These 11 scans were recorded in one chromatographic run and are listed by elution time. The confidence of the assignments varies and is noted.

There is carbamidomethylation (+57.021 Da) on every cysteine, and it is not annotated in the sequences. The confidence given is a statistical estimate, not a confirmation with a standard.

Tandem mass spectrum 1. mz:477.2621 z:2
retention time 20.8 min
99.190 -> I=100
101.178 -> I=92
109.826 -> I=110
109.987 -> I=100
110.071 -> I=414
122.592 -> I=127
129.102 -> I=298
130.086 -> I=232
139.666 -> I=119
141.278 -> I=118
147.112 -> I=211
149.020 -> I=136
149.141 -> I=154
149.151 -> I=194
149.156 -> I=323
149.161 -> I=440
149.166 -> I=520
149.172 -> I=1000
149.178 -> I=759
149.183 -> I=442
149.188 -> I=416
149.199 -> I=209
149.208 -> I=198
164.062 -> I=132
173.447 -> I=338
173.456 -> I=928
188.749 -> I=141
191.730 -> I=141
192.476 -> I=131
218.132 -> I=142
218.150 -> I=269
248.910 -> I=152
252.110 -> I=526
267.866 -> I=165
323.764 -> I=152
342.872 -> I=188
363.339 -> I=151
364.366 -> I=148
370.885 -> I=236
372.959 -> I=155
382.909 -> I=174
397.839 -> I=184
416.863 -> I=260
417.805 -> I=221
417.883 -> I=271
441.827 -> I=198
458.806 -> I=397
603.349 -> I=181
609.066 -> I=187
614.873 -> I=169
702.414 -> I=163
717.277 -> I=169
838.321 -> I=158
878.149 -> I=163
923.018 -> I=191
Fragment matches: [(147.112, "y1"), (218.150, "y2"), (603.349, "y6"), (702.414, "y7"), (252.110, "b3"), (129.102, "y1-H2O"), (130.086, "y1-NH3"), (110.071, "imm(H)")]
Interpretation: GGHVNATVAK (0.70)

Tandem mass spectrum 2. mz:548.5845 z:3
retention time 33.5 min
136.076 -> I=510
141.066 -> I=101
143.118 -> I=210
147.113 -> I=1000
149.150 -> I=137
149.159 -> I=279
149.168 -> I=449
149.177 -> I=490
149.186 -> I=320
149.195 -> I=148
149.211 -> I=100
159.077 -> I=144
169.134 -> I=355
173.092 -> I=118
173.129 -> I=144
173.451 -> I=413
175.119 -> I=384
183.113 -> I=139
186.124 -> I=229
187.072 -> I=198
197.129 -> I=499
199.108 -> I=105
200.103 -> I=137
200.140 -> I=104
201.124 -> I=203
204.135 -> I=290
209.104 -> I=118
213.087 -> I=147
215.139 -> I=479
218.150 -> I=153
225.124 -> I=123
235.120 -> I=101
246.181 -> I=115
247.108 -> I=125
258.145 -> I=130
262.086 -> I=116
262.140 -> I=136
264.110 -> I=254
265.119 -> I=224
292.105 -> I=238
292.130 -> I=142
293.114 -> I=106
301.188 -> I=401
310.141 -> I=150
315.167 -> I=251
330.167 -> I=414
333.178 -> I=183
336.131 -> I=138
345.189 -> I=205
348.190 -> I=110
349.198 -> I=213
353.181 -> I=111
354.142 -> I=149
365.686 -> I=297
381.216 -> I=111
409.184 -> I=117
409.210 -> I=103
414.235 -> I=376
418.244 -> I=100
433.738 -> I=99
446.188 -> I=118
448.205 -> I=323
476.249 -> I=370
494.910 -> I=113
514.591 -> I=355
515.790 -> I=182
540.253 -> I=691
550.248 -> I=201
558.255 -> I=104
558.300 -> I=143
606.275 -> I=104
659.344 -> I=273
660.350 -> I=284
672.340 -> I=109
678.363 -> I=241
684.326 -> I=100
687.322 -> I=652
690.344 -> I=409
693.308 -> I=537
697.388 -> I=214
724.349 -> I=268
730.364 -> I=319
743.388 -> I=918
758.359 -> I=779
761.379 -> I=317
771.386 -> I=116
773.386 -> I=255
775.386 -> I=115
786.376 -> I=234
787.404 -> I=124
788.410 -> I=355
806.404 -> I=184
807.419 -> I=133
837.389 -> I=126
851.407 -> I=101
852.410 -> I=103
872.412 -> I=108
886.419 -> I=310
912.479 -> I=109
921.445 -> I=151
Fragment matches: no assignments
Interpretation: no confident match

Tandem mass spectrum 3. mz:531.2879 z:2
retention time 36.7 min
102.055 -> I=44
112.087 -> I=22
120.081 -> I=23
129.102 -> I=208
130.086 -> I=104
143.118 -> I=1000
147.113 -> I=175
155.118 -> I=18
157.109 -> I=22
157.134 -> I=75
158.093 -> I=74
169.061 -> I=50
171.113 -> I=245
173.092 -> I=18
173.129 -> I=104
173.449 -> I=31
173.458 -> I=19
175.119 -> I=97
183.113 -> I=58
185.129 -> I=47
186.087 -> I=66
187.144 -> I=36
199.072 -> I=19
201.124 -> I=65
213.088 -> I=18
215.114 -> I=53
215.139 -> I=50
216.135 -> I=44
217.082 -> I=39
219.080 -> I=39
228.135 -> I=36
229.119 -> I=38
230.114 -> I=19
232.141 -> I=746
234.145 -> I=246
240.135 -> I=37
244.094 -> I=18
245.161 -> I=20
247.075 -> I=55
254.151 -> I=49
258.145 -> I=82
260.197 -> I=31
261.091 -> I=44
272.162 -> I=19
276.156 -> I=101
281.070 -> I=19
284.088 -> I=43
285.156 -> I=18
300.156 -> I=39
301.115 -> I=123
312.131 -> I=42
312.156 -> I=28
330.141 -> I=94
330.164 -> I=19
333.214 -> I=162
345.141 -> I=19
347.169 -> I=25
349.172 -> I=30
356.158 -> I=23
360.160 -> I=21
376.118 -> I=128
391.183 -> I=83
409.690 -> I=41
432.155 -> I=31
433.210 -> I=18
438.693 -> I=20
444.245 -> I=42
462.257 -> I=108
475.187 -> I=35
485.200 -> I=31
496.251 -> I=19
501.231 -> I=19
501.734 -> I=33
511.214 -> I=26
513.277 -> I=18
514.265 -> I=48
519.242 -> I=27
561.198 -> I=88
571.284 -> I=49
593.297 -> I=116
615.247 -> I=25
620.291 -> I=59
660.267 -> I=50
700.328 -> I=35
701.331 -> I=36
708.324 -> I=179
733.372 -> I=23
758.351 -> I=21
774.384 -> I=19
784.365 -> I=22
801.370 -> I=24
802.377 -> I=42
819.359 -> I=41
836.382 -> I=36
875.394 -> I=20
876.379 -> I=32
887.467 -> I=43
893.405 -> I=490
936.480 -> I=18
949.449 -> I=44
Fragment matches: no assignments
Interpretation: unassigned

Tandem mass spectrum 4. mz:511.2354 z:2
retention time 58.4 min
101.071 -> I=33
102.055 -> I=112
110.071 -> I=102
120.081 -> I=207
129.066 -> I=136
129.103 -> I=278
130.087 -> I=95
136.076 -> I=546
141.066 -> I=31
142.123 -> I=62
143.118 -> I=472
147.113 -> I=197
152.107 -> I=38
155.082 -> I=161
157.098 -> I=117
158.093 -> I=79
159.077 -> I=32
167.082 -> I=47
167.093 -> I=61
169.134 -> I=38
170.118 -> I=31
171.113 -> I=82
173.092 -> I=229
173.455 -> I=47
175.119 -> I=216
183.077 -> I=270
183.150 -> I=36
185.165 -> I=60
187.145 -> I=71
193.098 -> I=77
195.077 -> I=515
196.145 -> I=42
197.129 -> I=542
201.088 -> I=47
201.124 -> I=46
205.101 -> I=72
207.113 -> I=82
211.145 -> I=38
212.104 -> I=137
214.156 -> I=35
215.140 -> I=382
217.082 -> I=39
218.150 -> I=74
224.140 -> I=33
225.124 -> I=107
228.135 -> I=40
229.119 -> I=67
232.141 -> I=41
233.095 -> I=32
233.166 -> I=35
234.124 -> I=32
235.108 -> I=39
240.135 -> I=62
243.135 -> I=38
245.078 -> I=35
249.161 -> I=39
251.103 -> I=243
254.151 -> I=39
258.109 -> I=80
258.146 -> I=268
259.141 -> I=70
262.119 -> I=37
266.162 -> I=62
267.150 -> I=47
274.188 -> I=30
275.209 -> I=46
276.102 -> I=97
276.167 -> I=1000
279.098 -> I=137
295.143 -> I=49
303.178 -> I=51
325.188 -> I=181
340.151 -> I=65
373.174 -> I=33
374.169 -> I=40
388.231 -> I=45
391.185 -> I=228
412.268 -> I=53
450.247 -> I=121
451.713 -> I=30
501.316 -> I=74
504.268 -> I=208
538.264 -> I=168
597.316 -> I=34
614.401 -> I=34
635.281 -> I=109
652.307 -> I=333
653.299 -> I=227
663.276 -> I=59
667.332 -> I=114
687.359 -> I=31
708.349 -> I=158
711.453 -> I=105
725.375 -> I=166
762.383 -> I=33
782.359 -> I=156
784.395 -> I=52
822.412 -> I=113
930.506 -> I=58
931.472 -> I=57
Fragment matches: no assignments
Interpretation: no reliable match

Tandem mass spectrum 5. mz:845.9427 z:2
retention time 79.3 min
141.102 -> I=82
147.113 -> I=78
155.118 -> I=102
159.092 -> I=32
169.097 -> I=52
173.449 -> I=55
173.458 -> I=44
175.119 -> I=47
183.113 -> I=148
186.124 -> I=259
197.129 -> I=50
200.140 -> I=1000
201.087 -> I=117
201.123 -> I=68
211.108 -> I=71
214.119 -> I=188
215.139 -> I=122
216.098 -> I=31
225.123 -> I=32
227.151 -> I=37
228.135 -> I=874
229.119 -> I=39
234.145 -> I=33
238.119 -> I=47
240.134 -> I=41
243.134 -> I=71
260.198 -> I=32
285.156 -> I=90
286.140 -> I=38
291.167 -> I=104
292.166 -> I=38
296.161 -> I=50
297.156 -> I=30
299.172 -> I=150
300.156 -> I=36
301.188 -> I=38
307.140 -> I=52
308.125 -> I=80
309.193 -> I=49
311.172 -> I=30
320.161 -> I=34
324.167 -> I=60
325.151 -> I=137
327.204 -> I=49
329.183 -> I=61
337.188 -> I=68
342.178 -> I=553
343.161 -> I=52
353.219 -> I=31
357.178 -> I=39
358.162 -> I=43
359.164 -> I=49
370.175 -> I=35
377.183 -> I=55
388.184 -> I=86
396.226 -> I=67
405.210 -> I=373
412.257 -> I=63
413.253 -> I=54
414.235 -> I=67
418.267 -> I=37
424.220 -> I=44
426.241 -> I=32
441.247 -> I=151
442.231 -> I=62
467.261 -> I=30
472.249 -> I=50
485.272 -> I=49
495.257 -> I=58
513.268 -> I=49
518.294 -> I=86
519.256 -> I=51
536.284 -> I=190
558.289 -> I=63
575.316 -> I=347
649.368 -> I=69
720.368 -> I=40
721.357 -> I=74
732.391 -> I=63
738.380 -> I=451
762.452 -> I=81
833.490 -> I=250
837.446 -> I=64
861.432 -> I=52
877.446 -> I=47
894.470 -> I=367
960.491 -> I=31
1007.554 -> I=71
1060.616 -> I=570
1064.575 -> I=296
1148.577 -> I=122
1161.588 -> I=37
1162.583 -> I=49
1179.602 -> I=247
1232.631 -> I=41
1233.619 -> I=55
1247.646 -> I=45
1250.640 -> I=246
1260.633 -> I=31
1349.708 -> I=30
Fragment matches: no assignments
Interpretation: no confident match

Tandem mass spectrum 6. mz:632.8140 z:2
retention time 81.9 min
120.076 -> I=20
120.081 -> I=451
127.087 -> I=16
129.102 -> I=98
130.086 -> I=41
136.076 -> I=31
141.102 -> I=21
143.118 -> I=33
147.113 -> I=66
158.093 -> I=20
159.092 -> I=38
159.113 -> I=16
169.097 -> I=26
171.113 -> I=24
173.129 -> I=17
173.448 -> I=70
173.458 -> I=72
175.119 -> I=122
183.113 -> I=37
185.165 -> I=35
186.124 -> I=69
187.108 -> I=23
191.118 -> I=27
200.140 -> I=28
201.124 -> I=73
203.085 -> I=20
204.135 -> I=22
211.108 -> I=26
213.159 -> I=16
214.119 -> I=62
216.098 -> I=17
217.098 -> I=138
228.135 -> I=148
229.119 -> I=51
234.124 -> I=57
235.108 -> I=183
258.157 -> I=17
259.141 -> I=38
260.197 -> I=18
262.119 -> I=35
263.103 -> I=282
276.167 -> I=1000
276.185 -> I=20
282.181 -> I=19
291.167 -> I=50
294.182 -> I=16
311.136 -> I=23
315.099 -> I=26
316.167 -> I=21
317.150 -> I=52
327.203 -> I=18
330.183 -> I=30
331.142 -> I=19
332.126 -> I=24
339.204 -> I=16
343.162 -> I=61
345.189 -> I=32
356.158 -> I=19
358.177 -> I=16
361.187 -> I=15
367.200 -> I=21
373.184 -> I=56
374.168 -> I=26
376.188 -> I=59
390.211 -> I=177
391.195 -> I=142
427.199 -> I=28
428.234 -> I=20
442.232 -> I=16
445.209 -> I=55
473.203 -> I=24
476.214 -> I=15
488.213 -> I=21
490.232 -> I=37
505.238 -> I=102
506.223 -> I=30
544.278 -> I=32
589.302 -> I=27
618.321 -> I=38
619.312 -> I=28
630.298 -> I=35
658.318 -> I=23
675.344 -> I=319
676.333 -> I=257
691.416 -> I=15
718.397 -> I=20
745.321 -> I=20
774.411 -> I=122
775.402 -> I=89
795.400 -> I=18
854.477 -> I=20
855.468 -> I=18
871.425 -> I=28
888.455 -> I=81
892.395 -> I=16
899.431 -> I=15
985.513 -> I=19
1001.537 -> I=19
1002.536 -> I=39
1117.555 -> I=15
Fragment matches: no assignments
Interpretation: no peptide assigned
Several fragments fit a peptide of similar m/z: FDLNVGIDNTR [z=2] - y1 175.119, b2 263.103, y2 276.167, b3 376.188, y3 390.211, b4 490.232, y4 505.238, b5 589.302, y5 618.321, y6 675.344, y7 774.411, y8 888.455, y9 1001.537

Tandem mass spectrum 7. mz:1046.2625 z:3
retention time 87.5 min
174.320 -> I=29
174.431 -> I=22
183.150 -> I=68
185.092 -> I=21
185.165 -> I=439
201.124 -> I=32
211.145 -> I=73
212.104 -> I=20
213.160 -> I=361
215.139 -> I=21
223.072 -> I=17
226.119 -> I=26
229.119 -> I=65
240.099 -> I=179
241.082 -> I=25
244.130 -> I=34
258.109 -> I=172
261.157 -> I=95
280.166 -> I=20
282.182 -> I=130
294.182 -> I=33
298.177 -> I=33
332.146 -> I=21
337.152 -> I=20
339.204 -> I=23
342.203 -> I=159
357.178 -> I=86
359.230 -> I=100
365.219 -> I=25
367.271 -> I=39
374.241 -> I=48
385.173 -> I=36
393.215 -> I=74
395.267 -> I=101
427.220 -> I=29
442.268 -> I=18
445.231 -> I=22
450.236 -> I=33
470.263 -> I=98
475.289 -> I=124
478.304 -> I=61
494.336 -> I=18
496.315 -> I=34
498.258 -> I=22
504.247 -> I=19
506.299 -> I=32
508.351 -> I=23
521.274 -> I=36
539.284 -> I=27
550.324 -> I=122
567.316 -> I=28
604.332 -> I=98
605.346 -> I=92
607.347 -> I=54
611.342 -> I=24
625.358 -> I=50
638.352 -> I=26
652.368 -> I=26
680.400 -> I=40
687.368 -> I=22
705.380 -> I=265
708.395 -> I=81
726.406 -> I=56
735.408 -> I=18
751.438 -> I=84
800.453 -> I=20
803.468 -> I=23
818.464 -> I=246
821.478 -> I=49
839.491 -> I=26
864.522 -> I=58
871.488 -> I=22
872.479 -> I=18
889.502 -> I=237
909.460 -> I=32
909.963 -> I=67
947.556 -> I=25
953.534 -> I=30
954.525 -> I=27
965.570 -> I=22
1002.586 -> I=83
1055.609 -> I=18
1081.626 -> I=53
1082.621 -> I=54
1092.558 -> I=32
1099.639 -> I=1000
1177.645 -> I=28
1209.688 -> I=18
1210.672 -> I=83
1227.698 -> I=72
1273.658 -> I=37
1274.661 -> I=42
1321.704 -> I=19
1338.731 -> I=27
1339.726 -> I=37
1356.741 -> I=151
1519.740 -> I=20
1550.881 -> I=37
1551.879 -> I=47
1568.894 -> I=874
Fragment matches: no assignments
Interpretation: no peptide assigned

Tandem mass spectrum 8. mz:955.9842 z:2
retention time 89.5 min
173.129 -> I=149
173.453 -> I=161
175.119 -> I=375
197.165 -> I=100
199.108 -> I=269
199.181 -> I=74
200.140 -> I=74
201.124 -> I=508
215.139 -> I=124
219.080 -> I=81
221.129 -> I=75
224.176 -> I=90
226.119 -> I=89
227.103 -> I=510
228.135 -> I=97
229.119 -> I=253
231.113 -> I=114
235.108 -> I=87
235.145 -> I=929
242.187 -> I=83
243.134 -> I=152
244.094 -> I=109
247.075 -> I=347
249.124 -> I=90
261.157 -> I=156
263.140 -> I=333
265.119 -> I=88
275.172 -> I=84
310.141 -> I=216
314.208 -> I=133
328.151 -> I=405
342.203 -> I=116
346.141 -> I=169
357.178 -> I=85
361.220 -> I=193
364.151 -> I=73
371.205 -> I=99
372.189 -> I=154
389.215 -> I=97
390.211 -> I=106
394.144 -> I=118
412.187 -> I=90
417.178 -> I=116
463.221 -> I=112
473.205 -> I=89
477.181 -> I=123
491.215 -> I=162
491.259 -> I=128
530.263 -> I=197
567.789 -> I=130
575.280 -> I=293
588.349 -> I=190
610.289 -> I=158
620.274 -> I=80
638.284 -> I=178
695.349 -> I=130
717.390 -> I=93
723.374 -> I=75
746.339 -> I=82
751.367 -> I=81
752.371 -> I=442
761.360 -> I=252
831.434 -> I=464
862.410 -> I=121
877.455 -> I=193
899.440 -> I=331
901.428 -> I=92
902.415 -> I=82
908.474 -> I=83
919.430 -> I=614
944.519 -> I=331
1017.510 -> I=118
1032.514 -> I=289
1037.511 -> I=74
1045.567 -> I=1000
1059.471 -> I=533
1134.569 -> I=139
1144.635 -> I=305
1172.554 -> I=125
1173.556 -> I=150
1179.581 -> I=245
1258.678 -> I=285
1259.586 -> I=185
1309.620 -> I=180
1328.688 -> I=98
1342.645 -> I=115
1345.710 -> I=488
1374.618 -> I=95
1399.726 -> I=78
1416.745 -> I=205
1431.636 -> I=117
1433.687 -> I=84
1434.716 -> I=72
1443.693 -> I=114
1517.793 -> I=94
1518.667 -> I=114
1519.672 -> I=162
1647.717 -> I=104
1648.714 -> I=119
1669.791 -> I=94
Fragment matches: [(261.157, "y2"), (389.215, "y3"), (575.280, "y5"), (761.360, "y6"), (862.410, "y7"), (919.430, "y8"), (1032.514, "y9"), (1179.581, "y10"), (1342.645, "y11"), (1443.693, "y12"), (1669.791, "y14"), (242.187, "b2"), (371.205, "y3-H2O"), (372.189, "y3-NH3"), (224.176, "b2-H2O")]
Interpretation: KLPETYFIGTWGEQNK (0.95)
Likely interfering peptide: YVESGDSLCFGGFTTNR [z=2] - y1 175.119, b2 263.140, y3 390.211, y4 491.259, y6 695.349, y7 752.371, y8 899.440, y9 1059.471, y10 1172.554, y11 1259.586, y12 1374.618, y13 1431.636, y14 1518.667, y15 1647.717

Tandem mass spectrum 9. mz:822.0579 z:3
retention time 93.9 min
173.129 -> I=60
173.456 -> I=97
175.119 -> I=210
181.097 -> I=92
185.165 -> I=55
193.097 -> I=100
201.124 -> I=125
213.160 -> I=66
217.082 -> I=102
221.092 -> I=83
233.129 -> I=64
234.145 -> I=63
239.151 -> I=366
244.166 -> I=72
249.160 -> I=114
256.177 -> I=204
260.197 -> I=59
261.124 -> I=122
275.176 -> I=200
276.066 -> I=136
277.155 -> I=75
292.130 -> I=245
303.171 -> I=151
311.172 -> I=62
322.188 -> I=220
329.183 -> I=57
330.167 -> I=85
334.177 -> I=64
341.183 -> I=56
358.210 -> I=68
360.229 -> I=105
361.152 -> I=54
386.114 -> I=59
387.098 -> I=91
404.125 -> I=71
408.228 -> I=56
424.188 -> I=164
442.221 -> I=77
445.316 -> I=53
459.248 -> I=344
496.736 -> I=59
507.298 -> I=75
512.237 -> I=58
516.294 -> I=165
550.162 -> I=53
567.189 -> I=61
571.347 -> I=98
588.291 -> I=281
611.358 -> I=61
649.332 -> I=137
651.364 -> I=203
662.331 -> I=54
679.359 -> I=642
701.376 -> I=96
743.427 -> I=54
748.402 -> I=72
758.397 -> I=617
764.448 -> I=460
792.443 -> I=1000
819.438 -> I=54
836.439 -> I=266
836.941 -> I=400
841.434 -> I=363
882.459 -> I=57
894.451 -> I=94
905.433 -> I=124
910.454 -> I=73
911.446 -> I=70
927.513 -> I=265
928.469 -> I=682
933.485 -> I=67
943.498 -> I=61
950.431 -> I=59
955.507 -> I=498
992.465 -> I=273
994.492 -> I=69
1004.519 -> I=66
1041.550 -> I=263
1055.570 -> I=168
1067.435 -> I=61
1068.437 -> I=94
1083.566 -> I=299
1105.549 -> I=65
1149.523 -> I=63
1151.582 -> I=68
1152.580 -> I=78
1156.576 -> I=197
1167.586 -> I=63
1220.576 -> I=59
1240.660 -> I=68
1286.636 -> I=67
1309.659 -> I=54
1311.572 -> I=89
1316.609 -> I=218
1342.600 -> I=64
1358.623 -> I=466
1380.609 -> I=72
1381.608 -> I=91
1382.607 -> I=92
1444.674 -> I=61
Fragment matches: no assignments
Interpretation: unassigned
Several fragments fit a peptide of similar m/z: VRPYYIYQCDLSM[+15.9949]GLEHFR [z=3] - y1 175.119, b2 256.177, y2 322.188, y3 459.248, b4 516.294, y4 588.291, b5 679.359, y5 701.376, y6 758.397, b6 792.443, y7 905.433, b7 955.507, y8 992.465, b8 1083.566, y9 1105.549, y10 1220.576, b10 1358.623, y11 1380.609

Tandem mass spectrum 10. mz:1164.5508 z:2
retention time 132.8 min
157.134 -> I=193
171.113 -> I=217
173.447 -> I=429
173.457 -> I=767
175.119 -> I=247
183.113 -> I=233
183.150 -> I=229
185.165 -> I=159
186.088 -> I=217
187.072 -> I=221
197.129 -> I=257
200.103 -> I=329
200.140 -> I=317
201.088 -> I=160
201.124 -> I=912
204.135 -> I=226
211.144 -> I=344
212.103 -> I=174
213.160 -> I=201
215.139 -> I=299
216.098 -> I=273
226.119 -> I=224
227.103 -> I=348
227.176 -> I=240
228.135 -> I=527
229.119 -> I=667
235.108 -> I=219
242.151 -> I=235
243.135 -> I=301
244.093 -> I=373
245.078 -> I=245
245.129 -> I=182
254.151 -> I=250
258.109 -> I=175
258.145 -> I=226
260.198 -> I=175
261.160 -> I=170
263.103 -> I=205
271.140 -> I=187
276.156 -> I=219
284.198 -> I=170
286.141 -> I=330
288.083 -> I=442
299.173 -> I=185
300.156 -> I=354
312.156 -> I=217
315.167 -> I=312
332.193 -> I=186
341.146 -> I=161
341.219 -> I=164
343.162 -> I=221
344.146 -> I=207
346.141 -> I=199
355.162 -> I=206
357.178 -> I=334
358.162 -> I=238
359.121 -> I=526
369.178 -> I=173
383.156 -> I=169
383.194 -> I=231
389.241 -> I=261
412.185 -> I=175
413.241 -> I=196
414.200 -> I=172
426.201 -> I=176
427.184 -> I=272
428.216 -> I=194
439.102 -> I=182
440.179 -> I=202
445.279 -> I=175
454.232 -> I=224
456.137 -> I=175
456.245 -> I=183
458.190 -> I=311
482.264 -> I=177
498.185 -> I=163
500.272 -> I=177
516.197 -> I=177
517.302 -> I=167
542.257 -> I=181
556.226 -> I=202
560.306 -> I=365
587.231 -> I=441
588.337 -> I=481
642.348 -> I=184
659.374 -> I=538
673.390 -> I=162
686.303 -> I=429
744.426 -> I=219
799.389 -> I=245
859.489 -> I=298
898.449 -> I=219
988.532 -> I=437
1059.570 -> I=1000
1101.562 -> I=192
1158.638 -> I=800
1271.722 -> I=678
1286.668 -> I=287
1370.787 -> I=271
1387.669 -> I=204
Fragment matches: no assignments
Interpretation: unidentified

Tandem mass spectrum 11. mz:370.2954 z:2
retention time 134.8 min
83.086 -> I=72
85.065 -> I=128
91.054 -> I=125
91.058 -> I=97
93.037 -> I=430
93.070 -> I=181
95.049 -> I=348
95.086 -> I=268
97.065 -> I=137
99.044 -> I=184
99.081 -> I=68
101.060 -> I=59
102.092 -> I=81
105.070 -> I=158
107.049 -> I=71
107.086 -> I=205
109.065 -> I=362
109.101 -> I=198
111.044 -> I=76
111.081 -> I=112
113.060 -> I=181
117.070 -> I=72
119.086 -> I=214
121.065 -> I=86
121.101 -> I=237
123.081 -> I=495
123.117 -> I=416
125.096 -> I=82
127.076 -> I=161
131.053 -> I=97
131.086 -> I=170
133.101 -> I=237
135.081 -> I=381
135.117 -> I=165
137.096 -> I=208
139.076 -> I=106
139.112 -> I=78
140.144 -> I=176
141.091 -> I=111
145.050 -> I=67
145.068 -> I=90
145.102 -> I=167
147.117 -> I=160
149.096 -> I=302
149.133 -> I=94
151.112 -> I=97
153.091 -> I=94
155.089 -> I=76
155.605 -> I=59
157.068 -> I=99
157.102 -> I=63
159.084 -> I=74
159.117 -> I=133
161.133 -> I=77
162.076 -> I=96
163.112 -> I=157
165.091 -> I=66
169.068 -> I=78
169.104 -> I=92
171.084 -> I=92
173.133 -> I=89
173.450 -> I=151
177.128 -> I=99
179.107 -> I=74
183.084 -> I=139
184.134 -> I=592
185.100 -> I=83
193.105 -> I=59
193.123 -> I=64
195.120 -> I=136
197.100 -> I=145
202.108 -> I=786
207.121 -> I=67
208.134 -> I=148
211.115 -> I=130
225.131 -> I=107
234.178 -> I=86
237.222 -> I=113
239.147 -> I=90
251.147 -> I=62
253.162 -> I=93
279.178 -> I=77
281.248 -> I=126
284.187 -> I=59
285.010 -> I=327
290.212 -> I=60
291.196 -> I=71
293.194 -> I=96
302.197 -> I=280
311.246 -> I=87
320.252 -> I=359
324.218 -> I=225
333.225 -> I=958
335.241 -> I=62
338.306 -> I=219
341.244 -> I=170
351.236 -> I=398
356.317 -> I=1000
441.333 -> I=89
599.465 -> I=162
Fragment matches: no assignments
Interpretation: no reliable match

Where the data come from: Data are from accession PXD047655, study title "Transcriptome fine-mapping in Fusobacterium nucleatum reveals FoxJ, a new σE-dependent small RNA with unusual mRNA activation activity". The sample originates from Fusobacterium nucleatum subsp. nucleatum ATCC 23726. Protein digestion was performed with trypsin. Spectra from Orbitrap Fusion, fragmentation method HCD.